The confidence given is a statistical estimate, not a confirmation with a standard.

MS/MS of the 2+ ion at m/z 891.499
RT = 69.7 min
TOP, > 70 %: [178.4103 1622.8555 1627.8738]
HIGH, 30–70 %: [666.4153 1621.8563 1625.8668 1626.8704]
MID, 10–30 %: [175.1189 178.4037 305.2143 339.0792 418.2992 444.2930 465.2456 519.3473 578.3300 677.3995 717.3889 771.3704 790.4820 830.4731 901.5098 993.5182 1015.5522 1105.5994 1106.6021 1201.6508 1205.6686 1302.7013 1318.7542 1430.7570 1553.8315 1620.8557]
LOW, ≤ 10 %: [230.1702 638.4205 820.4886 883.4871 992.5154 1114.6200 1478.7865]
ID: [TMTpro]-C[Carbamidomethyl]LVIFNQEVISR (very likely, 90%)
Mods: a TMTpro tag on the N-terminus and carbamidomethylation on C1 | Molecular formula: C73[13C]7H133N19[15N]2O22S | Monoisotopic mass: 1780.9830 Da | Intensity explained: 12% | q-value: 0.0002 | Species: Homo sapiens | Precursor neutral mass: 1780.983 Da
Peaks accounted for: 175.1189 -> y1 | 305.2143 -> cleaved tag | 465.2456 -> b1 | 578.3300 -> b2 | 677.3995 -> b3 | 790.4820 -> b4 | 992.5154 -> y8 | 1105.5994 -> y9
Probably co-isolated: [TMTpro]-TM[Oxidation]M[Oxidation]AC[Carbamidomethyl]GGSIQTSVNALSADVLGR (3+), giving 444.2930 -> y4 | 717.3889 -> y7 | 771.3704 -> b4 | 830.4731 -> y8 | 901.5098 -> y9 | 1015.5522 -> y10 | 1114.6200 -> y11 | 1201.6508 -> y12 | 1302.7013 -> y13 | 1430.7570 -> y14

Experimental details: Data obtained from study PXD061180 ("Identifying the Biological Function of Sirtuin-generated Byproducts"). The biological material was derived from Homo sapiens. Conditions of this sample: strain: HCT116; material: cell lysate; extract: soluble fraction after 48-58 °C heat gradient; multiplexed treatments: water control, O-acetyl-ADP-ribose, ADP-ribose, nicotinamide, NAD, AMP (1 mM each). The digestion used trypsin. Run on Orbitrap Fusion Lumos, fragmented with HCD.